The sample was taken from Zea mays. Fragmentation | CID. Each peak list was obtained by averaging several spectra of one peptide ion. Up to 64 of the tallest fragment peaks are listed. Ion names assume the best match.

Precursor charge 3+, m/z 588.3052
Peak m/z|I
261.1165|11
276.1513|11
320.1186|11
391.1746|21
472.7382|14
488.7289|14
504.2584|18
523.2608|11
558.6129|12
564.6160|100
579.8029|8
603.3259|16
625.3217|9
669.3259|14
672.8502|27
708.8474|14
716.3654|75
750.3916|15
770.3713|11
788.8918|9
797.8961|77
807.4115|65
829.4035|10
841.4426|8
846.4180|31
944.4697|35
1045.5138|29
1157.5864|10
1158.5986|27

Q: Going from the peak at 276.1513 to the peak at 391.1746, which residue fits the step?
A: Gap of 115.0233 observed, consistent with residue mass 115.0269 for aspartate (D).

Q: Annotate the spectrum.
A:
276.1513  y2 +EK
391.1746  y3 +D
504.2584  y4 +L
603.3259  y5 +V
750.3916  y6 +F
807.4115  y7 +G
944.4697  y8 +H
472.7382  y8(2+)
1045.5138  y9 +T
523.2608  y9(2+)
1158.5986  y10 +I
579.8029  y10(2+)
672.8502  y12(2+) +SV
716.3654  y13(2+) +S
797.8961  y14(2+) +Y
846.4180  y15(2+) +P
564.6160  y15(3+)
788.8918  y14-H2O(2+)
261.1165  int PY

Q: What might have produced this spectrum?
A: APYSSVITHGFVLDEK
Match confidence: 0.99